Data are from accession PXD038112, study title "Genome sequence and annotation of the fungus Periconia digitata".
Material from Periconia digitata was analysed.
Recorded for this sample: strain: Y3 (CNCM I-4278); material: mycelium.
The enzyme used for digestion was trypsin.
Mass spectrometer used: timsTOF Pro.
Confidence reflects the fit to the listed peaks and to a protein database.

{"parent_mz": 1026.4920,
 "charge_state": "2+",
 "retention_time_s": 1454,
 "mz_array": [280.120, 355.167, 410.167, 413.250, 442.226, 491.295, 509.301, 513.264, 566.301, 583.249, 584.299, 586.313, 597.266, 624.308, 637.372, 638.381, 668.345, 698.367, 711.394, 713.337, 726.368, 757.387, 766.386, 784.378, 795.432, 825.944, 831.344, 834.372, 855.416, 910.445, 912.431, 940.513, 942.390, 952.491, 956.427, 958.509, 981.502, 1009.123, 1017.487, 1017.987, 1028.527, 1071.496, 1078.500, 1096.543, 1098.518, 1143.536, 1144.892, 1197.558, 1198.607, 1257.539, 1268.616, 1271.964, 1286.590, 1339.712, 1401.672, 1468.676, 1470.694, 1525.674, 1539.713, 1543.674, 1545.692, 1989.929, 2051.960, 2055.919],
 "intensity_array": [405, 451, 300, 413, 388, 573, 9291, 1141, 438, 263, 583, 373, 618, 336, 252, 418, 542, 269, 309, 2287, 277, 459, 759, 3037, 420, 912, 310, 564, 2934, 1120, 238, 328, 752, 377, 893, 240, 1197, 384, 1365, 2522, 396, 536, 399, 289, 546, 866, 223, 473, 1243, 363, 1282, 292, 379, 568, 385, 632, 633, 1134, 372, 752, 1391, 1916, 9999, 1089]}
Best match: AADLAAAEAATDADSAQPPAPK [0.99]
Modifications: none
Monoisotopic mass: 2050.9807 Da
Mass error: -5.5 ppm
Explained intensity: 68%
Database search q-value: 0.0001
Protein: Large ribosomal subunit protein mL49 (PDIGIT_LOCUS11628, A0A9W4UMP2)
Position in protein: 61-82
Precursor neutral mass: 2050.969 Da
Order taken from the database: A1-A5, S15-A16, P18-K22
Identified fragments:
y5+: 509.301
y6+ +Q: 637.372
y8+ +SA: 795.432
y9+ +D: 910.445
y10+ +A: 981.502
y11+ +D: 1096.543
y12+ +T: 1197.558
y13+ +A: 1268.616
y15+ +EA: 1468.676
y16+ +A: 1539.713
b5+: 442.226
b6+ +A: 513.264
b7+ +A: 584.299
b8+ +E: 713.337
b9+ +A: 784.378
b10+ +A: 855.416
b12+ +TD: 1071.496
b14+ +AD: 1257.539
b17+ +SAQ: 1543.674
y11-H2O+: 1078.500
b7-H2O+: 566.301
b9-H2O+: 766.386
b17-H2O+: 1525.674
p-H2O++: 1017.487
p-NH3++: 1017.987
p+: 2051.960